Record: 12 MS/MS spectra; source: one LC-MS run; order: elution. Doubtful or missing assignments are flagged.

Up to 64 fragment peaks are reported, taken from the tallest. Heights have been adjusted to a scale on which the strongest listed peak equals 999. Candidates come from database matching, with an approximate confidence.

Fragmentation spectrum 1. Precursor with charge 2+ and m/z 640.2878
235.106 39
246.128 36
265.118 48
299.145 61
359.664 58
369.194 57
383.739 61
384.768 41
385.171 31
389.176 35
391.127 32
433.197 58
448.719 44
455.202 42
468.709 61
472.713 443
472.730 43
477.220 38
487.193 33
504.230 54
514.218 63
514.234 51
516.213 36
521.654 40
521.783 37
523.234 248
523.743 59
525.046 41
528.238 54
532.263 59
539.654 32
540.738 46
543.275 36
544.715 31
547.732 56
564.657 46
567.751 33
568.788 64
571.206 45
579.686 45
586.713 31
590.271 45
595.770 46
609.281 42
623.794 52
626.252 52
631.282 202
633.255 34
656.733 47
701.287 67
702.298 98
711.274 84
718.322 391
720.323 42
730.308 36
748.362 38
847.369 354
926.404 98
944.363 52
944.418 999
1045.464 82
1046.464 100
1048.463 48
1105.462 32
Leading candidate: AYTPEGEYGHR, 0.99
Calculated mass: 1278.5629 Da
Matched intensity: 63%
Neutral mass: 1278.561 Da
Ions assigned: {"y3": 369.194, "y4": 532.263, "y6": 718.322, "y6++": 359.664, "y7": 847.369, "y8": 944.418, "y8++": 472.713, "y9": 1045.464, "y9++": 523.234, "b2": 235.106, "b10": 1105.462, "y6-NH3": 701.287, "y8-H2O": 926.404, "y9-H2O++": 514.234, "y10-H2O++": 595.770, "b7-H2O": 730.308, "precursor-H2O++": 631.282, "internal-YT": 265.118, "internal-TPEG": 385.171, "internal-EYGH": 487.193, "y9 iso1": 1046.464}

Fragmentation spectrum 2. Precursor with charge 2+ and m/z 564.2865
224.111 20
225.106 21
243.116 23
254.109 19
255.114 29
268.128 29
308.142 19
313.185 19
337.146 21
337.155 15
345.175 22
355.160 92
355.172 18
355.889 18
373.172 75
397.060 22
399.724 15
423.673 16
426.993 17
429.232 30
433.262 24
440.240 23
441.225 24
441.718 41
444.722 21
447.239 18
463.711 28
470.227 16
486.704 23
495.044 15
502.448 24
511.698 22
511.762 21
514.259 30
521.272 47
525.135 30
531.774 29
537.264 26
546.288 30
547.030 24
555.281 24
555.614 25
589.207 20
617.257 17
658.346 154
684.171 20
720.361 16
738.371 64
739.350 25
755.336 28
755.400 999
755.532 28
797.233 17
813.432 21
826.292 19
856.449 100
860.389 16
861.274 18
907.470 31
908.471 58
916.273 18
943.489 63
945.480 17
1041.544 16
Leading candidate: SPSTPPEGTVR, 0.90
Calculated mass: 1126.5619 Da
Matched intensity: 57%
Neutral mass: 1126.558 Da
Ions assigned: {"y6": 658.346, "y7": 755.400, "y8": 856.449, "y9": 943.489, "b4": 373.172, "b5": 470.227, "y7-NH3": 738.371, "y10-H2O++": 511.762, "b3-H2O": 254.109, "b4-H2O": 355.160, "a4": 345.175, "precursor-H2O++": 555.281}

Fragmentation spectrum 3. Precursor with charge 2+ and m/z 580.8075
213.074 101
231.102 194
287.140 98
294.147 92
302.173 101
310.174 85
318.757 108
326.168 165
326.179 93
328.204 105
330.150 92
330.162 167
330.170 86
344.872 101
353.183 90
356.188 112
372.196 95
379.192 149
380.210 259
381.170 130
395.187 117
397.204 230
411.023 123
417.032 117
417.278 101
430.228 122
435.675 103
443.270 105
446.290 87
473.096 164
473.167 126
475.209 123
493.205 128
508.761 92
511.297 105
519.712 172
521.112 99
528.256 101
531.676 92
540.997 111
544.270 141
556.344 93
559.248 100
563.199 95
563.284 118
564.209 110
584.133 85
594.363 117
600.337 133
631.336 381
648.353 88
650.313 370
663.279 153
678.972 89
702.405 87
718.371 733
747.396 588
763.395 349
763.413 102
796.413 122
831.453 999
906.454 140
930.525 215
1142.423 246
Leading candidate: TEVISLQNEK, 0.90
Calculated mass: 1159.6085 Da
Matched intensity: 26%
Neutral mass: 1159.600 Da
Ions assigned: {"y5": 631.336, "y6": 718.371, "y7": 831.453, "y8": 930.525, "b2": 231.102, "b3": 330.170, "a3": 302.173}

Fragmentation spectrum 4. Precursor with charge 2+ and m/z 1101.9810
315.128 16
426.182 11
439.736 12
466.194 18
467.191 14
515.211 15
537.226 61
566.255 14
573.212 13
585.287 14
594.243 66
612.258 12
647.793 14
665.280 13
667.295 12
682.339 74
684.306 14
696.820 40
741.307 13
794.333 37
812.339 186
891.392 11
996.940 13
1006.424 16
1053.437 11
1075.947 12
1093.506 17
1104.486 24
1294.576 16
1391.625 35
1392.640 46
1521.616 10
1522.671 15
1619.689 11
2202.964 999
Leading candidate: EPAADAGAEPPPTDSDPTYSSK, 0.60
Neutral mass: 2201.947 Da
Ions assigned: {"y5": 585.287, "y6": 682.339, "y12": 1294.576, "y12++": 647.793, "y13": 1391.625, "b7": 612.258, "b9": 812.339, "b16": 1521.616, "b5-H2O": 466.194, "b6-H2O": 537.226, "b7-H2O": 594.243, "b8-H2O": 665.280, "b9-H2O": 794.333, "b10-H2O": 891.392, "precursor": 2202.964, "internal-ADAG": 315.128, "y13 iso1": 1392.640}

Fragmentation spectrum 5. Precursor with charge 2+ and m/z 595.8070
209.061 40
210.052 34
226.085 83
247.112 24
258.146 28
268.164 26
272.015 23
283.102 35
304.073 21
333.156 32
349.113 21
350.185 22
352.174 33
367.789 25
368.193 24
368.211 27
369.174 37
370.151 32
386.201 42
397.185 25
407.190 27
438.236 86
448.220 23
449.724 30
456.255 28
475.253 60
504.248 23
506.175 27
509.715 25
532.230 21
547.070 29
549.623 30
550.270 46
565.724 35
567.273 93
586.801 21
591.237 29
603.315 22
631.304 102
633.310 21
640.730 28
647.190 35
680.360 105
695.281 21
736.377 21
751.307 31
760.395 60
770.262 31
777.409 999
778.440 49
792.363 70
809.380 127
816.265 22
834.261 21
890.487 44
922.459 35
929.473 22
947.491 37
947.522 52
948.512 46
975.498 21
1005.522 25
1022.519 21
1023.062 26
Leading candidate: ENGLPLEYQK, 0.99
Calculated mass: 1189.5979 Da
Matched intensity: 51%
Neutral mass: 1189.599 Da
Ions assigned: {"y3": 438.236, "y4": 567.273, "y5": 680.360, "y6": 777.409, "y7": 890.487, "y8": 947.522, "y2-NH3": 258.146, "y6-NH3": 760.395, "b2-H2O": 226.085, "b3-H2O": 283.102, "precursor-H2O++": 586.801, "internal-PLEYQ": 631.304}
Further peaks fit a co-eluting peptide: PAVLGFEGSANK (2+, m/z 595.31): b3 268.164, y8 809.380, y9 922.459, b10 929.473

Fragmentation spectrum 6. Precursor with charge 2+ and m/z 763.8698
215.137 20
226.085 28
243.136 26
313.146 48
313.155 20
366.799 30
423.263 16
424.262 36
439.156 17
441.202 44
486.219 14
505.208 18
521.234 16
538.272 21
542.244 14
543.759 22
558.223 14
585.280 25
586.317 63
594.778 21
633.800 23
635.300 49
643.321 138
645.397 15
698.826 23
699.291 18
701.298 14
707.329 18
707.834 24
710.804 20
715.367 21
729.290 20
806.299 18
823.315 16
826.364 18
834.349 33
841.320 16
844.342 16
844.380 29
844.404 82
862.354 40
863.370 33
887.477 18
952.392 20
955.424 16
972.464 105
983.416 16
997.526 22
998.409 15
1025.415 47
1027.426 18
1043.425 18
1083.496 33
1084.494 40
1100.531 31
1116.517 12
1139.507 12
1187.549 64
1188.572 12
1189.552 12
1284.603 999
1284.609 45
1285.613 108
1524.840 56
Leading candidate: LEPSQQEEYYLK, 0.99
Calculated mass: 1525.7300 Da
Matched intensity: 24%
Neutral mass: 1525.725 Da
Ions assigned: {"y3": 423.263, "y4": 586.317, "y5": 715.367, "y6": 844.404, "y7": 972.464, "y8": 1100.531, "y9": 1187.549, "y10": 1284.609, "y11++": 707.329, "b2": 243.136, "y7-NH3": 955.424, "y8-NH3": 1083.496, "y8-NH3++": 542.244, "y9-H2O++": 585.280, "y10-H2O++": 633.800, "y11-NH3++": 698.826, "a2": 215.137, "internal-PSQQEE": 699.291, "y11++ iso1": 707.834, "y8-NH3 iso1": 1084.494}

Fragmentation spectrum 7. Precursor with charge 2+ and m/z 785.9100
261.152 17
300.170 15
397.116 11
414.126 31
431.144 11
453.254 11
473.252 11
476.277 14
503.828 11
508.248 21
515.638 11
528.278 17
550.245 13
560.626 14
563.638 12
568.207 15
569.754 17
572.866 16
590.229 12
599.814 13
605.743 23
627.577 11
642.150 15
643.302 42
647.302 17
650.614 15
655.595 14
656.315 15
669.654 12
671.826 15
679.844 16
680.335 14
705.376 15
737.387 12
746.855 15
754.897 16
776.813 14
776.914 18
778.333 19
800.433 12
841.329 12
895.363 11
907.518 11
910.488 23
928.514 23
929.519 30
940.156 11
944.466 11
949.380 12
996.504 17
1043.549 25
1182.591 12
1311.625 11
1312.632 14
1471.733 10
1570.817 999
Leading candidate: VLWEDPARQESIK, 0.90
Calculated mass: 1569.8151 Da
Matched intensity: 65%
Neutral mass: 1569.805 Da
Ions assigned: {"y8": 928.514, "y9": 1043.549, "y11++": 679.844, "y12": 1471.733, "b4": 528.278, "b5": 643.302, "b11": 1311.625, "b11++": 656.315, "b11-H2O++": 647.302, "precursor-H2O++": 776.914, "precursor": 1570.817, "b11 iso1": 1312.632}

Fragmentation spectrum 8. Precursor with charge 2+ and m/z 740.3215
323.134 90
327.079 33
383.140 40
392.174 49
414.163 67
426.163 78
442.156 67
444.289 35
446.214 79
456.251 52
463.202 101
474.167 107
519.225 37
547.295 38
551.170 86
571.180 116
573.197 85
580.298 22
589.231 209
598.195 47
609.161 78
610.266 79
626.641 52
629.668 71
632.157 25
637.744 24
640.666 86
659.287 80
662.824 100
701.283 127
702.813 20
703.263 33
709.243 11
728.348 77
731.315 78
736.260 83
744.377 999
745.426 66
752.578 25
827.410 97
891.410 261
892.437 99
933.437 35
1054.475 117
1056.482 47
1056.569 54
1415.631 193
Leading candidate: FDYYM[Oxidation]PAIAGC[Carbamidomethyl]R, 0.90
Calculated mass: 1478.6323 Da
Matched intensity: 53%
Neutral mass: 1478.628 Da
Ions assigned: {"y3": 392.174, "y4": 463.202, "y7": 744.377, "y8": 891.410, "y8++": 446.214, "y9": 1054.475, "b3": 426.163, "b4": 589.231, "b5": 736.260, "y8-CH4SO": 827.410, "y9-NH3++": 519.225, "precursor-H2O++": 731.315, "internal-DYY": 442.156, "internal-YYM[Oxidation]": 474.167}

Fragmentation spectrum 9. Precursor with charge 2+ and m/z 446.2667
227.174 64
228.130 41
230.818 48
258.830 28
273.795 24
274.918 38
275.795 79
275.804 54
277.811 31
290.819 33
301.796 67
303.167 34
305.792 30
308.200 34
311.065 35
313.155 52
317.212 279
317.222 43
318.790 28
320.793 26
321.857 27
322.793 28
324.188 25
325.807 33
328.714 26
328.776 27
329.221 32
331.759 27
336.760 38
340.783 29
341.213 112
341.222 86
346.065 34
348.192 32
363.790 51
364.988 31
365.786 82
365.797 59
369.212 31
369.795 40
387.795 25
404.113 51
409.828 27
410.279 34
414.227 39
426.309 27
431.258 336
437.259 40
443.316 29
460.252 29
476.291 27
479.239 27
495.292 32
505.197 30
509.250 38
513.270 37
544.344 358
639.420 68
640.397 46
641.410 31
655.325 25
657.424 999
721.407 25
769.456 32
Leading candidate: SFLLNLGK, 0.95
Calculated mass: 890.5226 Da
Matched intensity: 46%
Neutral mass: 890.519 Da
Ions assigned: {"y3": 317.222, "y4": 431.258, "y5": 544.344, "y6": 657.424, "y6++": 329.221, "b3": 348.192, "y4-NH3": 414.227, "y6-NH3": 640.397, "precursor-H2O++": 437.259, "internal-LL": 227.174}

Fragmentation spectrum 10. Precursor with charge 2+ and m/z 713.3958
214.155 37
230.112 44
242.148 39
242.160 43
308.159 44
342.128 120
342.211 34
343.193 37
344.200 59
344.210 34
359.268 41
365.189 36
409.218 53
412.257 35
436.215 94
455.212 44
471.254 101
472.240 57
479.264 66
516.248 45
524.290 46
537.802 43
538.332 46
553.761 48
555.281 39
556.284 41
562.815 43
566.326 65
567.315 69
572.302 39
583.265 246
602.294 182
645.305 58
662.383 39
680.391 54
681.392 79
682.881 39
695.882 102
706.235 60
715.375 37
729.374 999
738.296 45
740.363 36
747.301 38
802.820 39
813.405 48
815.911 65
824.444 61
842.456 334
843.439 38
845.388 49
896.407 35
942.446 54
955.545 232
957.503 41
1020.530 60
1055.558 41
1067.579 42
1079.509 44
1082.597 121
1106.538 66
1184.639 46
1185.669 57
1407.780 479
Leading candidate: QLTQLLPEDLQK, 0.90
Calculated mass: 1424.7875 Da
Matched intensity: 47%
Neutral mass: 1424.777 Da
Ions assigned: {"y6": 729.374, "y6++": 365.189, "y7": 842.456, "y8": 955.545, "y10": 1184.639, "b2": 242.148, "b3": 343.193, "b4": 471.254, "y7-H2O": 824.444, "b5-H2O": 566.326, "b5-NH3": 567.315, "b6-NH3": 680.391, "b9-H2O": 1020.530, "a2": 214.155, "internal-PED": 342.128, "internal-LPED": 455.212, "internal-PEDLQ": 583.265}

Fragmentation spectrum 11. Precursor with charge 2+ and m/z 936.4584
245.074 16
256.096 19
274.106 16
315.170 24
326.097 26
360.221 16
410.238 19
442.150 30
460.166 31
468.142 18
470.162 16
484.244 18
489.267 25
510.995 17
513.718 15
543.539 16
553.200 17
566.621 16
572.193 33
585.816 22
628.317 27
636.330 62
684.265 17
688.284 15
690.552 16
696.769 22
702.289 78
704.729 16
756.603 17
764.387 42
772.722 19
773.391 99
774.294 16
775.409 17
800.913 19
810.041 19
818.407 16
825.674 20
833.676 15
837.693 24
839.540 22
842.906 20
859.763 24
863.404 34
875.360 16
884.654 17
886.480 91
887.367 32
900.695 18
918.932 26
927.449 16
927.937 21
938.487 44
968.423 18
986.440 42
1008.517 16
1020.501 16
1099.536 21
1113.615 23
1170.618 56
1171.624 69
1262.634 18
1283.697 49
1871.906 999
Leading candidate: GDTADEIGQVLHFENVK, 0.99
Calculated mass: 1870.9061 Da
Matched intensity: 71%
Neutral mass: 1870.902 Da
Ions assigned: {"y3": 360.221, "y4": 489.267, "y5": 636.330, "y6": 773.391, "y7": 886.480, "y9": 1113.615, "y10": 1170.618, "y10++": 585.816, "y11": 1283.697, "y13++": 764.387, "b3": 274.106, "b5": 460.166, "b7": 702.289, "b9": 887.367, "b10": 986.440, "b11": 1099.536, "b16++": 863.404, "b3-H2O": 256.096, "b5-H2O": 442.150, "b10-H2O": 968.423, "precursor-H2O++": 927.449, "precursor-NH3++": 927.937, "precursor": 1871.906, "y10 iso1": 1171.624}

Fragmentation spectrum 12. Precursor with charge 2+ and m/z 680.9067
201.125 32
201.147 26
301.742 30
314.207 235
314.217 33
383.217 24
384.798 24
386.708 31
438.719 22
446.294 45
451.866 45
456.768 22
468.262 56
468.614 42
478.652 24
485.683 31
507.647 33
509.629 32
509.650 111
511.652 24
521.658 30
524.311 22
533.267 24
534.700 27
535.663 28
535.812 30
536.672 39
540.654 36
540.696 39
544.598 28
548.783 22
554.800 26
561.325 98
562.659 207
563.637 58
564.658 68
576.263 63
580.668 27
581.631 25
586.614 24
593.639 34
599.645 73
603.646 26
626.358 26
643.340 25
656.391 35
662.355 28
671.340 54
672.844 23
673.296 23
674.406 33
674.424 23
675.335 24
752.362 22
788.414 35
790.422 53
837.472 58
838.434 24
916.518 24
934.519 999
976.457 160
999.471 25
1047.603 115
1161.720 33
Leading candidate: SLLIPYLDSLVK, 0.99
Calculated mass: 1359.8014 Da
Matched intensity: 46%
Neutral mass: 1359.799 Da
Ions assigned: {"y4": 446.294, "y5": 561.325, "y6": 674.406, "y7": 837.472, "y8": 934.519, "y9": 1047.603, "y9++": 524.311, "b2": 201.125, "b3": 314.207, "y6-H2O": 656.391, "y8-H2O": 916.518, "internal-PYLDS": 576.263}

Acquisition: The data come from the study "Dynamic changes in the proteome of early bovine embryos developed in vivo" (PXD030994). The sample was obtained from Bos taurus. Conditions of this sample: strain: Holstein (donor dams); material: pooled embryos; setting: developed in vivo; time: blastocyst. The digest was prepared with trypsin. Run on timsTOF Pro.